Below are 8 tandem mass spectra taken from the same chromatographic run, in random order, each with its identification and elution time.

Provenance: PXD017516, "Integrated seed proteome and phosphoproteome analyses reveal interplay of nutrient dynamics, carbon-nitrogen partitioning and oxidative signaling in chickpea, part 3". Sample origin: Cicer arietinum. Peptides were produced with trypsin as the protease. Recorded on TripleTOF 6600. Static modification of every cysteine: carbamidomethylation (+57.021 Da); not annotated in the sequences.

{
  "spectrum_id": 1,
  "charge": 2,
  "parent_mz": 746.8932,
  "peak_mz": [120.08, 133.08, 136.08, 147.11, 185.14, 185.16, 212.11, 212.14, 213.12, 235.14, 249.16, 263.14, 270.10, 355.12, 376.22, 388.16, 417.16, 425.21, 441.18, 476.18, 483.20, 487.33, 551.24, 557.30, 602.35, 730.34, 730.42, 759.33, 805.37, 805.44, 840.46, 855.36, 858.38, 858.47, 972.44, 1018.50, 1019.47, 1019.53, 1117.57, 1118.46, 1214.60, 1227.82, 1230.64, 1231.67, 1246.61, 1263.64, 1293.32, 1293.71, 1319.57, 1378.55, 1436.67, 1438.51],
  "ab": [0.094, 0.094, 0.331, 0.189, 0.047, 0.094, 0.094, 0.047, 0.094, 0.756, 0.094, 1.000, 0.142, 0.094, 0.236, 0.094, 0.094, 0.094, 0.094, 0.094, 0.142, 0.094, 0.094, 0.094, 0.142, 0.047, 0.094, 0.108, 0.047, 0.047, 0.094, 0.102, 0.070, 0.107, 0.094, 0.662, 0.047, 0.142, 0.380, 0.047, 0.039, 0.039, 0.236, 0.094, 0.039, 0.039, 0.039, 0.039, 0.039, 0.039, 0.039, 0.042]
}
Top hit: VYIVCQQDQVIK
Chance of being right: 0.99
Annotated peaks: imm. Y 136.08, y1+ 147.11, a2+ 235.14, b2+ 263.14, b3+ 376.22, internal VCQ 388.16, internal CQQ 417.16, y4+ 487.33, y5+ 602.35, y6+ 730.42, y7-H2O+ 840.46, y7+ 858.47, y8+ 1018.50, y9+ 1117.57, y10+ 1230.64
Elution time: 25.2 minutes

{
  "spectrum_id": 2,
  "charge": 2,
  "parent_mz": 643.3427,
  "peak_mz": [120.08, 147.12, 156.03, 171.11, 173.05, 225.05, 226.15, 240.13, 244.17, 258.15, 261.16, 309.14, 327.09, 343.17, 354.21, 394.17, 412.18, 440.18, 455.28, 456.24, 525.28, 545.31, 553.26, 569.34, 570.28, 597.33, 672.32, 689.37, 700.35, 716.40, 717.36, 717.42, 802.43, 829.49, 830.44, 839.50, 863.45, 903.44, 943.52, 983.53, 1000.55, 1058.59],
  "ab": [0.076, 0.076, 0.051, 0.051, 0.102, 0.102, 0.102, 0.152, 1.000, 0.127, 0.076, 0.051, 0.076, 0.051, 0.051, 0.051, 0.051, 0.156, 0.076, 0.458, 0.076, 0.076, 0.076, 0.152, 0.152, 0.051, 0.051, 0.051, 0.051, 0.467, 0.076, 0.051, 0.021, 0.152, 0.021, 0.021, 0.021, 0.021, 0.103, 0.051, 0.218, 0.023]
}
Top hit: DGLGNIFLPDPK
Chance of being right: 0.99
Annotated peaks: y1+ 147.12, internal GL 171.11, b2+ 173.05, y2-H2O+ 226.15, y2+ 244.17, a3+ 258.15, internal IF 261.16, b5-NH3+ 440.18, y4+ 456.24, b6-NH3+ 553.26, y5+ 569.34, b6+ 570.28, y6+ 716.40, b7+ 717.36, y7+ 829.49, b8+ 830.44, y8+ 943.52, y9-NH3+ 983.53, y9+ 1000.55
Elution time: 34.9 minutes

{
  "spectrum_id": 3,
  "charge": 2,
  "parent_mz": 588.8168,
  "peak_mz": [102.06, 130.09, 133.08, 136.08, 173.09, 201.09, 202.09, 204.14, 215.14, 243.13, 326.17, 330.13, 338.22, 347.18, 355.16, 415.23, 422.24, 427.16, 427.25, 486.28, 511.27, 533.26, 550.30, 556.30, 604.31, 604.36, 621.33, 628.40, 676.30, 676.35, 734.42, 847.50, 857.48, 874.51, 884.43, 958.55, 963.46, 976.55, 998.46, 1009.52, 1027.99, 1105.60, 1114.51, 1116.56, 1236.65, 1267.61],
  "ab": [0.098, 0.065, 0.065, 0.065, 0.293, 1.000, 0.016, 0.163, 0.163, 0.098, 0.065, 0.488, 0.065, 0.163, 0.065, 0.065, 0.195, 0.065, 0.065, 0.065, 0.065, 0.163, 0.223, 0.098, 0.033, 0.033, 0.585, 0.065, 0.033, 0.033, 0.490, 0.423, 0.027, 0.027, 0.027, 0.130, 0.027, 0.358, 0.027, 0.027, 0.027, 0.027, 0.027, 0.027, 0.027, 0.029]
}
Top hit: AEEILAQFAGK
Chance of being right: 0.99
Annotated peaks: imm. E 102.06, y1-NH3+ 130.09, a2+ 173.09, b2+ 201.09, y2+ 204.14, internal EI-CO 215.14, internal EI 243.13, b3+ 330.13, y4+ 422.24, y5+ 550.30, b5+ 556.30, y6-NH3+ 604.31, y6+ 621.33, y7+ 734.42, y8+ 847.50, y9+ 976.55, y10+ 1105.60
Elution time: 29.6 minutes

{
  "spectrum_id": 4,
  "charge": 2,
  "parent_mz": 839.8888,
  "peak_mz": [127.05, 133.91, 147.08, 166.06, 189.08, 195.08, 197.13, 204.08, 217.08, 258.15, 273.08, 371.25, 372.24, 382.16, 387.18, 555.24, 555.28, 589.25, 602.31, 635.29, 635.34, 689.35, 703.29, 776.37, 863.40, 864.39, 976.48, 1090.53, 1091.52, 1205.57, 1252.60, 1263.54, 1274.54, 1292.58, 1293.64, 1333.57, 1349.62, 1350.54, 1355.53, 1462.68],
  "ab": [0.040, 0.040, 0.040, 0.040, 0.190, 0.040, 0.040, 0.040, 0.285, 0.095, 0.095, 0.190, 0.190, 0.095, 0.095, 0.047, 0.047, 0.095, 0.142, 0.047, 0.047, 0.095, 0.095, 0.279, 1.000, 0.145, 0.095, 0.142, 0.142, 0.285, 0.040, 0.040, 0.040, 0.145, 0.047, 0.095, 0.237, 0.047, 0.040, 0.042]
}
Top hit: SELGSDNLSSSACPVR
Chance of being right: 0.99
Annotated peaks: a2+ 189.08, internal PV 197.13, b2+ 217.08, y3+ 371.25, b6+ 589.25, y5+ 602.31, y6+ 689.35, b7+ 703.29, y7+ 776.37, y8+ 863.40, y9+ 976.48, y10+ 1090.53, y11+ 1205.57, y12+ 1292.58, y13+ 1349.62, y14+ 1462.68
Elution time: 22.5 minutes

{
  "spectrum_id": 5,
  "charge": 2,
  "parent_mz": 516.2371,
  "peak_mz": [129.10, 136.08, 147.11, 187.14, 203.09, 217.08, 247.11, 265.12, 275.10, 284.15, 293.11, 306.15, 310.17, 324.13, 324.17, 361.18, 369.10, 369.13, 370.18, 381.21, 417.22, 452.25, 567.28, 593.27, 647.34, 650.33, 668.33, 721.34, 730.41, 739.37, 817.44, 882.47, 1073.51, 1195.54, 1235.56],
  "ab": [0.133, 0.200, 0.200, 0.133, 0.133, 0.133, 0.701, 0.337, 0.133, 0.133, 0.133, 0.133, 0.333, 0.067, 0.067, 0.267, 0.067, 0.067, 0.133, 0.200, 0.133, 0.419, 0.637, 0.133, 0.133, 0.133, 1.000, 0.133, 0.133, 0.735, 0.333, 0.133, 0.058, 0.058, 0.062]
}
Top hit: EYATDAAYK
Chance of being right: 0.99
Annotated peaks: y1-H2O+ 129.10, imm. Y 136.08, y1+ 147.11, internal TD 217.08, a2+ 265.12, b2-H2O+ 275.10, b2+ 293.11, y2+ 310.17, y7-H2O++ 361.18, y7++ 370.18, y3+ 381.21, y4+ 452.25, y5+ 567.28, y6+ 668.33, y7-H2O+ 721.34, y7+ 739.37
Elution time: 17.7 minutes

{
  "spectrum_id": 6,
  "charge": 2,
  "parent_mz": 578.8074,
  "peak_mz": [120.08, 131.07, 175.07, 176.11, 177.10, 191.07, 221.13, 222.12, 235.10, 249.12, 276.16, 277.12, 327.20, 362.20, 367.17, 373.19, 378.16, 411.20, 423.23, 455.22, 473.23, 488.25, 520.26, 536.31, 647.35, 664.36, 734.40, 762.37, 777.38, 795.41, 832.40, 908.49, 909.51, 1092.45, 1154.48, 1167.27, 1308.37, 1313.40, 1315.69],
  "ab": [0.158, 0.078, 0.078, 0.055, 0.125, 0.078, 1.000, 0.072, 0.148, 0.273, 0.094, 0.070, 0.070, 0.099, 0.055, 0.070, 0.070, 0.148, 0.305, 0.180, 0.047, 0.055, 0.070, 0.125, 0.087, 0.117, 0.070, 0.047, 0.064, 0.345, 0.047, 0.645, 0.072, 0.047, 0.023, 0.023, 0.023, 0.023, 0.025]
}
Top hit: TFLMQIFEK
Chance of being right: 0.99
Annotated peaks: imm. F 120.08, a2+ 221.13, b2+ 249.12, y2+ 276.16, y3+ 423.23, y4+ 536.31, y5-NH3+ 647.35, y5+ 664.36, b6+ 734.40, y6+ 795.41, y7+ 908.49
Elution time: 37.4 minutes

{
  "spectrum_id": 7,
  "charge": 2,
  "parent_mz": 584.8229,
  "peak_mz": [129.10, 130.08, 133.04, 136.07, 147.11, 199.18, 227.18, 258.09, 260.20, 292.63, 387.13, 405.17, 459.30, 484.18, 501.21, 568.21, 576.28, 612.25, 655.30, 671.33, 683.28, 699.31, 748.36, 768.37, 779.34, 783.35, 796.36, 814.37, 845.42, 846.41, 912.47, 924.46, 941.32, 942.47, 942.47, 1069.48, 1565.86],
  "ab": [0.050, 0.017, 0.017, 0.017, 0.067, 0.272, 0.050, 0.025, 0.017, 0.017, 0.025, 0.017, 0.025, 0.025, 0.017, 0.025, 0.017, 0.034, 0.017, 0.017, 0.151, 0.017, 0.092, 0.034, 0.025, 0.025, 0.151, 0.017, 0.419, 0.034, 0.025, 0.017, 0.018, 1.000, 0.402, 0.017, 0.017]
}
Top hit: LIPPCEQAIK
Chance of being right: 0.99
Annotated peaks: y1-H2O+ 129.10, y1-NH3+ 130.08, imm. C(cam) 133.04, a2+ 199.18, b2+ 227.18, y2+ 260.20, y4+ 459.30, internal PPCE 484.18, internal PPCEQA 683.28, internal PCEQAI 699.31, y6+ 748.36, y7+ 845.42, y8-H2O+ 924.46, y8+ 942.47
Elution time: 22.5 minutes

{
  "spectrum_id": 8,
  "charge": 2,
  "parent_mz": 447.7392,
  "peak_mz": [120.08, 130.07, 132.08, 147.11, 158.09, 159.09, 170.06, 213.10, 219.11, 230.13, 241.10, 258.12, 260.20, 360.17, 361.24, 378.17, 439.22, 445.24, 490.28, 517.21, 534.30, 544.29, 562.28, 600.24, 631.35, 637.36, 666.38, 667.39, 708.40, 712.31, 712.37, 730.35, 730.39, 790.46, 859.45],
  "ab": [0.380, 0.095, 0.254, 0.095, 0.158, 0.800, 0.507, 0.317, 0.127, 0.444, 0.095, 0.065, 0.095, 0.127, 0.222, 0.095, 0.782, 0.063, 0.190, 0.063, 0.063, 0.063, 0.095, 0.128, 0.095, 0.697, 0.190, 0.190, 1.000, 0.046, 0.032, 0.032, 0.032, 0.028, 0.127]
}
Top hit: WAFETLK
Chance of being right: 0.99
Annotated peaks: imm. F 120.08, y1+ 147.11, imm. W 159.09, a2+ 230.13, b2+ 258.12, y2+ 260.20, y3+ 361.24, internal FET 378.17, prec-NH3++ 439.22, y4+ 490.28, y5+ 637.36, y6+ 708.40, b6-H2O+ 730.35
Elution time: 29.6 minutes